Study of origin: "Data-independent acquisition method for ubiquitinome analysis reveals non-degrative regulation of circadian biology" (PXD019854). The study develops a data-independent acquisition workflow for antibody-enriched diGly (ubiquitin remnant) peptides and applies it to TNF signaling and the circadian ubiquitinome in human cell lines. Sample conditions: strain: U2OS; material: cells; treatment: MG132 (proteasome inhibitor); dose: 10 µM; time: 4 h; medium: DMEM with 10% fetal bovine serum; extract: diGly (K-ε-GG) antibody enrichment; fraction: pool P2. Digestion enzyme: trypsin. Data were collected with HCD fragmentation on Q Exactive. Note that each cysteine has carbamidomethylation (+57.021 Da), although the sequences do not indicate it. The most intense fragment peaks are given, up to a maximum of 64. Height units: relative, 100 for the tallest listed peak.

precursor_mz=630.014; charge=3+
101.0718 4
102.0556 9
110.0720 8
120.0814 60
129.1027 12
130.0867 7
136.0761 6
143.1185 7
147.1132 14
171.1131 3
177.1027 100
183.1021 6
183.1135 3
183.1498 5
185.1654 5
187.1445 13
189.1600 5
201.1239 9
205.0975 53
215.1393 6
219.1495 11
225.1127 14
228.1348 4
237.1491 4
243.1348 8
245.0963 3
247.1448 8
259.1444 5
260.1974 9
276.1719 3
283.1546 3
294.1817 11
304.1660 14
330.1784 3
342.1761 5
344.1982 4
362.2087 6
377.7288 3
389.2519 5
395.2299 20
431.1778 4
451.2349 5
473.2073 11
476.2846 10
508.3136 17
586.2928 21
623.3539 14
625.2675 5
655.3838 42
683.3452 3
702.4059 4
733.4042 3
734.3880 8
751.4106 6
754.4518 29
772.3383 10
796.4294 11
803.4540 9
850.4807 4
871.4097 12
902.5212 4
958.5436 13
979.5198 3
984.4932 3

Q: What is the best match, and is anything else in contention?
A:
  M(ox)PEVIPILEVQFSK(gg)K 99%

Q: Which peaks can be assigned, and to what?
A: y1 147.1132; y2 389.2519; y3 476.2846; y4 623.3539; y5 751.4106; y6 850.4807; y7 979.5198; b2 245.0963; b4 473.2073; b5 586.2928; b6 683.3452; b7 796.4294; y1-H2O 129.1027; y1-NH3 130.0867; y5-H2O 733.4042; y5-NH3 734.3880; Imm-Q 101.0718; Imm-E 102.0556; Imm-F 120.0814

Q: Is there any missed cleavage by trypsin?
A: Zero.

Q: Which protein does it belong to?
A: Synaptosomal-associated protein 47 (SNAP47, Q5SQN1), residues 332 to 346.

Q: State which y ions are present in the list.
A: y1, y2, y3, y4, y5, y6 and y7.

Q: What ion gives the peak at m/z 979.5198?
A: m/z 979.5198 is due to y7, that is, the last 7 residues (EVQFSKK), charge 1+.